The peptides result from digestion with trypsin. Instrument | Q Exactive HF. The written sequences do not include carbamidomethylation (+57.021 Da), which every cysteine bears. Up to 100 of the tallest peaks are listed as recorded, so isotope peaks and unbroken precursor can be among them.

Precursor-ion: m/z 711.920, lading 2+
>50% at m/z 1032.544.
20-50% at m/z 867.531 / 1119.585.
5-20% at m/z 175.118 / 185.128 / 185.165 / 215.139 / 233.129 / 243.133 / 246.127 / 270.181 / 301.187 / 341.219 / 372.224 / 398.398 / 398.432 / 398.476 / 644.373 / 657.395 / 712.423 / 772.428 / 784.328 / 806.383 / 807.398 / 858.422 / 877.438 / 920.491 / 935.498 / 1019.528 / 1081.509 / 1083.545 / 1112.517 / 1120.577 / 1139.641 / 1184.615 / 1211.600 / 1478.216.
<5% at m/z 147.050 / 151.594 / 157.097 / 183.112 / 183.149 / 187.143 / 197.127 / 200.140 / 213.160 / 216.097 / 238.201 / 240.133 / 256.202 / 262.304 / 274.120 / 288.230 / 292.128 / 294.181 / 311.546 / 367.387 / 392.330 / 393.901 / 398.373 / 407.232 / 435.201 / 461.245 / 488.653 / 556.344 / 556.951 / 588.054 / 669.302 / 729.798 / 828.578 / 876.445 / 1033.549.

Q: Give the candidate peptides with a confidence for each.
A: LAVGTNPITLAAPGK (confidence 99%)

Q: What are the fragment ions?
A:
| m/z | ion |
|---|---|
| 185.128 | b2 |
| 256.202 | a3 |
| 301.187 | y3 |
| 341.219 | b4 |
| 372.224 | y4 |
| 556.344 | y6 |
| 657.395 | y7 |
| 867.531 | y9 |
| 1139.641 | y12 |
Probably mixed in: GVIVM(ox)GTQNVSPYQQVIER [z=3] - b2 157.097, y1 175.118, b3 270.181, y5 644.373, y6 772.428, y7 935.498, y8 1032.544, y9 1119.585